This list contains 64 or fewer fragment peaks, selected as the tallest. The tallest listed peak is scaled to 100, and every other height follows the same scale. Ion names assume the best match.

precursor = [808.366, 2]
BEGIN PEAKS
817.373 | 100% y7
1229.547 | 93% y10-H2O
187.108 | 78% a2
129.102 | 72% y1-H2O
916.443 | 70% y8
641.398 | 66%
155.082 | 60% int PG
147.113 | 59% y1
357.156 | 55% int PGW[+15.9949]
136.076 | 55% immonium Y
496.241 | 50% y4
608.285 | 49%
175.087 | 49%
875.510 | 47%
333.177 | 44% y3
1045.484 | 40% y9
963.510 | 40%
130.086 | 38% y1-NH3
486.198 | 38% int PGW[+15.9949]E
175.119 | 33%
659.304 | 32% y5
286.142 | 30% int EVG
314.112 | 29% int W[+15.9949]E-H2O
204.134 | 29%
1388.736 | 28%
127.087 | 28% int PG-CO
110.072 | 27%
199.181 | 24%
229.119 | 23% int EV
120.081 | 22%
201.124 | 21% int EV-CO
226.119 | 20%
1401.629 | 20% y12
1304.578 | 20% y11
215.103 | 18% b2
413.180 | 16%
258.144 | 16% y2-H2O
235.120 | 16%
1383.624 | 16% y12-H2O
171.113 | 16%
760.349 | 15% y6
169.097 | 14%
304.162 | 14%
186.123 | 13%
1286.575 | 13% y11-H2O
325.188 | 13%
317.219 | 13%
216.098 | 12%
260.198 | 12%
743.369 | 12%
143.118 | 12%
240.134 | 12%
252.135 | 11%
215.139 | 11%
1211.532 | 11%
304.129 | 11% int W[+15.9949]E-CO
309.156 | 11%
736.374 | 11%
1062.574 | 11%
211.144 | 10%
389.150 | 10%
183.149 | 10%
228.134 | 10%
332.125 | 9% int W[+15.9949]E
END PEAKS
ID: DVPGW[+15.9949]EVGTYYGEK (prob. 0.70)
Observed mass: 1614.717 Da

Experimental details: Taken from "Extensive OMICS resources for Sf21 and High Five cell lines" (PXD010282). Species in the dataset: Spodoptera frugiperda and Trichoplusia ni. The sample: strain: Sf21; material: cells; extract: tryptic peptides, high pH reversed-phase prefractionated; method: MaxQuant Andromeda peak list, HCD FTMS. Protease used: trypsin. Charge deconvolution was applied to those fragments whose charge was readable.